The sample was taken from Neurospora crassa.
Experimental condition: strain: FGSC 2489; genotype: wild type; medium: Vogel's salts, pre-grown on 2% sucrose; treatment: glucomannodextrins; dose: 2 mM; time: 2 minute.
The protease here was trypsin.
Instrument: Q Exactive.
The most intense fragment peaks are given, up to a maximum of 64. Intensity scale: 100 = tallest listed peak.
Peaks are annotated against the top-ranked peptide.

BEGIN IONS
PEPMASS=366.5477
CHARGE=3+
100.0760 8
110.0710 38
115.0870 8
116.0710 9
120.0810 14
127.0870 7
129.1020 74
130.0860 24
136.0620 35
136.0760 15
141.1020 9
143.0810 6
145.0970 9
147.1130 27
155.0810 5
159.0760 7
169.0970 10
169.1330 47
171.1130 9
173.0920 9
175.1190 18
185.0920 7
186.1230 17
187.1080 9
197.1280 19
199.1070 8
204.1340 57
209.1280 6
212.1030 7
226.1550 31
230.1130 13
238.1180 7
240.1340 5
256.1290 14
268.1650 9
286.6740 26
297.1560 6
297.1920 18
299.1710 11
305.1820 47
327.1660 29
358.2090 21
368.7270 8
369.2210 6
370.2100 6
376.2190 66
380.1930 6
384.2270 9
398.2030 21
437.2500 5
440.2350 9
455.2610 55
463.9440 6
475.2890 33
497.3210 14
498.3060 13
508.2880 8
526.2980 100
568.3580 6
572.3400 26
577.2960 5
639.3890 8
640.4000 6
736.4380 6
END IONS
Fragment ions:
* 526.30 = b6+
* 129.10 = y1-H2O+
* 376.22 = y4+
* 204.13 = y2+
* 455.26 = b5+
* 305.18 = y3+
* 169.13 = int. PV-CO
* 475.29 = y5+
* 226.16 = b2+
* 327.17 = int. PTGA
* 147.11 = y1+
* 286.67 = y6++
* 572.34 = y6+
* 130.09 = y1-NH3+
* 358.21 = y4-H2O+
* 398.20 = int. PTGAA
* 197.13 = int. PV
* 186.12 = y2-H2O+
* 256.13 = int. PTG
* 498.31 = a6+
* 230.11 = int. TGA
* 169.10 = int. AP
* 145.10 = int. AT-CO
* 187.11 = y2-NH3+
* 268.17 = int. APV
* 171.11 = int. VA
* 173.09 = int. AT
* 384.23 = b4+
* 141.10 = int. AP-CO
* 199.11 = int. PT
* 115.09 = int. AA-CO
* 508.29 = b6-H2O+
* 238.12 = int. PTG-H2O
* 212.10 = int. TGA-H2O
* 159.08 = int. TG
* 143.08 = int. AA
* 297.16 = int. GAAP
* 209.13 = b2-NH3+
* 240.13 = int. AAP
* 155.08 = int. AT-H2O
* 437.25 = b5-H2O+
Top hit: KPTGAAPVATGK
Match confidence: 99%
Molecular formula: C48H84N14O15
Share of listed intensity explained: 77%
Protein: Nuclear segregation protein (NCU05304, Q7S8Z6)
Location: 371-382
Precursor neutral mass: 1096.621 Da
Order taken from the database: K1-P2, T3-G4